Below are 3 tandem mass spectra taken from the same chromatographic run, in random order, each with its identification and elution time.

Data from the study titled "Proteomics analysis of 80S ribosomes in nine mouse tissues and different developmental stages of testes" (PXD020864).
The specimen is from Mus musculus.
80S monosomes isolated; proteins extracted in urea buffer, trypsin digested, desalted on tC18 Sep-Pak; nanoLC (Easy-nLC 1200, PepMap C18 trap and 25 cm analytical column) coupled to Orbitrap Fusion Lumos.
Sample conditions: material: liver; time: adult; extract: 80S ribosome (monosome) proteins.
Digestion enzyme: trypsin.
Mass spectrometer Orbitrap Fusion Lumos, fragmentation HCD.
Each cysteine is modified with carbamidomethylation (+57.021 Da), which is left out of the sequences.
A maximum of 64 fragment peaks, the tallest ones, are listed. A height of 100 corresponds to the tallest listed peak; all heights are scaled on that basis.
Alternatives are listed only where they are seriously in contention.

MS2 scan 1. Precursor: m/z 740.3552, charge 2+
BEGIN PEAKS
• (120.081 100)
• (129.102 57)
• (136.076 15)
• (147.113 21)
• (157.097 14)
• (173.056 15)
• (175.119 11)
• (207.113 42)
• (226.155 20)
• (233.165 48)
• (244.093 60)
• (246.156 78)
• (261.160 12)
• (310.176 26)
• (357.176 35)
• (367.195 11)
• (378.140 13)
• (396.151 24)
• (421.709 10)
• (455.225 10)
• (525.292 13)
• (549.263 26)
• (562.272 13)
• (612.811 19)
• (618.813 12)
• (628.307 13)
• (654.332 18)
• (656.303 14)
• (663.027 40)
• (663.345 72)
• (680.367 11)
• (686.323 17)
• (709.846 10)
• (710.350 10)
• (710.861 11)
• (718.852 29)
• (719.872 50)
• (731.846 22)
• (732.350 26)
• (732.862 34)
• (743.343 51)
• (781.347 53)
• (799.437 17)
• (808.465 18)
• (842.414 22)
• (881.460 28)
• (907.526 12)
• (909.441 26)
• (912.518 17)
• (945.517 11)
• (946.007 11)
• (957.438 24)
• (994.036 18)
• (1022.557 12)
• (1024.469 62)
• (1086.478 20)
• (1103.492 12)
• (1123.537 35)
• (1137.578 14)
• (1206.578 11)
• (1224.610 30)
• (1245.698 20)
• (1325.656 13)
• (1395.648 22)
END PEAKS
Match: [Carbamyl]-EALVDKGEEFSGR - 90%
Peak identities: imm. F 120.08; y9 1024.47; b2 244.09; y7 781.35; y10 1123.54; b3 357.18; precursor-NH3^2+i 732.35; y8 909.44; precursor-NH3^2 731.85; y12^2 654.33; b1 173.06; y10^2 562.27; y11^2 618.81; y1 175.12; y8^2 455.23
RT: 55.0 min

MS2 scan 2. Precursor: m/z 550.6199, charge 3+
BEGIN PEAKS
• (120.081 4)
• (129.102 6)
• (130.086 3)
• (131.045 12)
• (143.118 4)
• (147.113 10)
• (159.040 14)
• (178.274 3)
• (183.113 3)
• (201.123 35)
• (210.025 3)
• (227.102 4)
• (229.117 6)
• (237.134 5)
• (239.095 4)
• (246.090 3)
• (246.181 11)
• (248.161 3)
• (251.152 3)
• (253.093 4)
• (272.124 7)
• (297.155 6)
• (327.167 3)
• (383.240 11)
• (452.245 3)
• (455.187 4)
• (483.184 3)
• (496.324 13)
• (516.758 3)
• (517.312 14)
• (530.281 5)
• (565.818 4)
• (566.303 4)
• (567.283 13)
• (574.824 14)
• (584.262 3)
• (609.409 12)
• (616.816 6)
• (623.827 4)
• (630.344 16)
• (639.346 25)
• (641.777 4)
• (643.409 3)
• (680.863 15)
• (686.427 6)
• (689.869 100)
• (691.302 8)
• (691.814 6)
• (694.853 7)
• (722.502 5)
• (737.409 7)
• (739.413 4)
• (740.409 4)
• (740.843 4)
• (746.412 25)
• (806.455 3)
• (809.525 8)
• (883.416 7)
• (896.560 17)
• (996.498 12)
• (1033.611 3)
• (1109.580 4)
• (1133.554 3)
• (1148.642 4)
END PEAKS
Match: [Carbamyl]-DLTEDHSSLLLHVK - 90%
Peak identities: y12^2 689.87; internal-SL 201.12; y11^2 639.35; y13^2 746.41; y8 896.56; y11-H2O^2 630.34; y12-H2O^2 680.86; b1 159.04; y10^2 574.82; y9^2 517.31; y4 496.32; a1 131.05; y5 609.41; y3 383.24; y2 246.18; y1 147.11; y7 809.53; y13-H2O^2 737.41; b2 272.12; y1-H2O 129.10; internal-HV 237.13; y10-H2O^2 565.82; internal-DH 253.09; y10 1148.64; internal-SL-H2O 183.11; internal-TEDH 483.18; internal-LH 251.15; y9 1033.61; y1-NH3 130.09
RT: 55.5 min

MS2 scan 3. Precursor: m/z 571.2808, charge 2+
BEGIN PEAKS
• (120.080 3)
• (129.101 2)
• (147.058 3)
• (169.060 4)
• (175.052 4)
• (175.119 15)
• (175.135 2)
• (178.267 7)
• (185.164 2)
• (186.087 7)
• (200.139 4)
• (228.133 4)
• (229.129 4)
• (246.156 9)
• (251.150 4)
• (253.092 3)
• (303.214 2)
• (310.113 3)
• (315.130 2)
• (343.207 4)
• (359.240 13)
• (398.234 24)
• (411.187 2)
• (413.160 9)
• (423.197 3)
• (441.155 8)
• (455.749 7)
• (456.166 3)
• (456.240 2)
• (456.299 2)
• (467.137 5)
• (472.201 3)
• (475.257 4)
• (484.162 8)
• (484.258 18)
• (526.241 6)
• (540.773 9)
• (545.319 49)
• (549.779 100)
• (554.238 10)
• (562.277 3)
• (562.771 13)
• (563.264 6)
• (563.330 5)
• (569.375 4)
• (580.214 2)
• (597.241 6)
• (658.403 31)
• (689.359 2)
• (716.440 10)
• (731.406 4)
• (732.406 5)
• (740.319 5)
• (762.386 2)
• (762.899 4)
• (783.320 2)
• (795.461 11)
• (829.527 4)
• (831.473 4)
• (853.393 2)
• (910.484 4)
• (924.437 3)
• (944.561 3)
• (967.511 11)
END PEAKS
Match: [Carbamyl]-MGDHLWIAR - 90%
Peak identities: y4 545.32; y5 658.40; y6^2 398.23; y8^2 484.26; y1 175.12; precursor-NH3^2 562.77; y3 359.24; y8 967.51; y6 795.46; y2 246.16; b4 484.16; y7^2 455.75; b5 597.24; y7 910.48; y8-H2O^2 475.26; internal-HL 251.15; b1 175.05; y2-NH3 229.13; precursor-H2O^2 562.28; internal-GDH 310.11; internal-DH 253.09; a4 456.17; internal-GDHL 423.20; a1 147.06; b6 783.32
RT: 63.5 min